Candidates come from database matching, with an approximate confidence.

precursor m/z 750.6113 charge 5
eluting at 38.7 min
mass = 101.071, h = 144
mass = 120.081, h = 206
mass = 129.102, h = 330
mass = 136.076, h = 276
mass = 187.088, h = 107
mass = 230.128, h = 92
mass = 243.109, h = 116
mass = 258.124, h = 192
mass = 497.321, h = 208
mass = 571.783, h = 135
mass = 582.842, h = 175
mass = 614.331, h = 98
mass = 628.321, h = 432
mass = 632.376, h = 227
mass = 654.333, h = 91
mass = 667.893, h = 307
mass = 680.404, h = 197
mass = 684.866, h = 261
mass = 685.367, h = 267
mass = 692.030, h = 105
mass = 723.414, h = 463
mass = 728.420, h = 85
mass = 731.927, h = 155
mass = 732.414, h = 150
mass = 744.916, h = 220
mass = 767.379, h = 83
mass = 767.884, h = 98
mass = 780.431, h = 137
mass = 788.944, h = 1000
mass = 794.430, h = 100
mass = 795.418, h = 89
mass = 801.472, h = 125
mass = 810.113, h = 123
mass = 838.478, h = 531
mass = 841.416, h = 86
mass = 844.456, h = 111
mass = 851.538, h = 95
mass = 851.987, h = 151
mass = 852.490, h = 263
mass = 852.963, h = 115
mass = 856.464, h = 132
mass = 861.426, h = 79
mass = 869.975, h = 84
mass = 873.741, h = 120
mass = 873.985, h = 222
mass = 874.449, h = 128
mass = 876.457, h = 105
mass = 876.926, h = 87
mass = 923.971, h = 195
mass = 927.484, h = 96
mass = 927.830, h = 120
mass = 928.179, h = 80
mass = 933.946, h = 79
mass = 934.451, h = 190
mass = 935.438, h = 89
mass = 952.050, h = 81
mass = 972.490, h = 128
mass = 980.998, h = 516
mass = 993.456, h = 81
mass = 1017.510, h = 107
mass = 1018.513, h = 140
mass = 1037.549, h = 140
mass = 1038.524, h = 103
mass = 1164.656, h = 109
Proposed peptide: AWTKLQQLSGNKESFQNLVNQAVAEIKPEPPRK
Posterior probability: 0.90
Modified residues: none | Monoisotopic mass: 3748.0060 Da | Matched intensity: 53% | Bonds covered: 15 of 32 | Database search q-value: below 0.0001 | From protein: Redoxin domain protein (Amuc_0260, B2UMF4) | Residues: 359-391 | Species: Akkermansia muciniphila
Peaks accounted for: 101.071 immonium Q, 120.081 immonium F, 129.102 y1-H2O, 230.128 a2, 243.109 internal QN, 258.124 b2, 497.321 y4, 582.842 y10^2, 614.331 b11^2, 632.376 y11^2, 654.333 b17^3, 667.893 y12^2, 692.030 b18^3, 723.414 y6, 728.420 b6, 731.927 y13^2, 780.431 y14-NH3^2, 788.944 y14^2, 838.478 y15^2, 856.464 b7, 923.971 b16^2, 927.484 y25^3, 952.050 y17^2, 972.490 b17-NH3^2, 980.998 b17^2, 1037.549 b18^2, 1164.656 y10

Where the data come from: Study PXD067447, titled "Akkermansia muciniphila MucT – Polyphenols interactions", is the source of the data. The sample material stems from Akkermansia muciniphila ATCC BAA-835. Sample details: strain: MucT (ATCC BAA-835); material: cells; medium: basal medium; treatment: vehicle control; time: 12 h. Proteolysis was carried out with trypsin. Instrument: Orbitrap Exploris 480 (fragmentation by HCD).